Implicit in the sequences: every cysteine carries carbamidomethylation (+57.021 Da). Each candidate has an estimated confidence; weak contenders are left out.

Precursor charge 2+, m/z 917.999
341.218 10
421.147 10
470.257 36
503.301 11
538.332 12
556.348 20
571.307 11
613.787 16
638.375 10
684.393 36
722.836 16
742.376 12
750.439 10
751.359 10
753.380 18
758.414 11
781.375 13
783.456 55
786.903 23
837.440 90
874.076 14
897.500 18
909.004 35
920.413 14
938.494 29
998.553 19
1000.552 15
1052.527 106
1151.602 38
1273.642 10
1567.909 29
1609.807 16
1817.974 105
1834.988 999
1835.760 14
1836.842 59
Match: ILNEK[+86.0368]VNTPTTTVYR
Confidence in the match: low
Alternative assignments: none found
Observed mass: 1833.983 Da
Interpreted peaks:
  341.22 b3
  470.26 b4
  571.31 internal LNEK[+86.0368]
  684.39 b5
  783.46 b6
  837.44 y7
  897.50 b7
  909.00 parent-18^2
  938.49 y8
  998.55 b8
  1052.53 y9
  1151.60 y10
  1834.99 parent

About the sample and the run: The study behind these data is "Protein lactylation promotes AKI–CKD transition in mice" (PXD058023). The sample was sourced from Mus musculus. Sample details: material: kidney. The proteins had been digested by trypsin. The peptides were measured on timsTOF Pro. Note that fragments of known charge are reported as if singly charged.